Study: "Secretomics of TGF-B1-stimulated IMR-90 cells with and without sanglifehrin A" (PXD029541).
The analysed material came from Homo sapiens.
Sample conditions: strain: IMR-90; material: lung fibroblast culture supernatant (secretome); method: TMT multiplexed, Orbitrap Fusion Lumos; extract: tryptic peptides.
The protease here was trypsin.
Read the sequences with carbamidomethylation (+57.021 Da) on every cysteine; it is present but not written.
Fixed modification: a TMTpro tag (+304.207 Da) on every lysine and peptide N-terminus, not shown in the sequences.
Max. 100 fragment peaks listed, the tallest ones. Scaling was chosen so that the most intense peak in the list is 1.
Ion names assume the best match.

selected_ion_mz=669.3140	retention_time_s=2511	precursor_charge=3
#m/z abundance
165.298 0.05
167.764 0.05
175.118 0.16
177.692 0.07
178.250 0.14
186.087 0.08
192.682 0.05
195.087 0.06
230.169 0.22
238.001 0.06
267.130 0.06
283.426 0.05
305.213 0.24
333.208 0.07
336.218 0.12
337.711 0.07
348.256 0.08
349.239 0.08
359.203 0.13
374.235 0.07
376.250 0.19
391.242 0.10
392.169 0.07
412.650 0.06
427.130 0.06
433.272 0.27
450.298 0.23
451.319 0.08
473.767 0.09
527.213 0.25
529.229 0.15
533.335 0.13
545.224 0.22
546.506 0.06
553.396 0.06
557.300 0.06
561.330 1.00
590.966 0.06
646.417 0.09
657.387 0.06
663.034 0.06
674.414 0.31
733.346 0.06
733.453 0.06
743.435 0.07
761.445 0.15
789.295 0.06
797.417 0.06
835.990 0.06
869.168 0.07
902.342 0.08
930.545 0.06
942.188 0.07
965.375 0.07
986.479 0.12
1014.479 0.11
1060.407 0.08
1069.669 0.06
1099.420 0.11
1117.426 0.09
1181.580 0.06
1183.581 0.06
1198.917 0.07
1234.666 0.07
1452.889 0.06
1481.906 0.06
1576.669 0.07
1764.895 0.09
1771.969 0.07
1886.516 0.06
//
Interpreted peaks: {"y1+ +R": 175.118, "y3+ +GC": 392.169, "y4+ +H(+15.99)": 545.224, "y6+ +ED": 789.295, "y9+ +AAE": 1060.407, "y10+ +G": 1117.426, "b1+ +A": 376.250, "b2+ +G": 433.272, "b3+ +Q": 561.330, "b4+ +L": 674.414, "b5+ +S": 761.445, "y4-H2O+": 527.213, "y10-H2O+": 1099.420, "b4-NH3+": 657.387, "b5-H2O+": 743.435, "a1+": 348.256, "a3+": 533.335, "a4+": 646.417, "a5+": 733.453, "tag ion": 305.213}
Suggested sequence: AGQLSQGAAEEDH(+15.99)GCR (70%); else other (30%)
Neutral mass: 2004.920 Da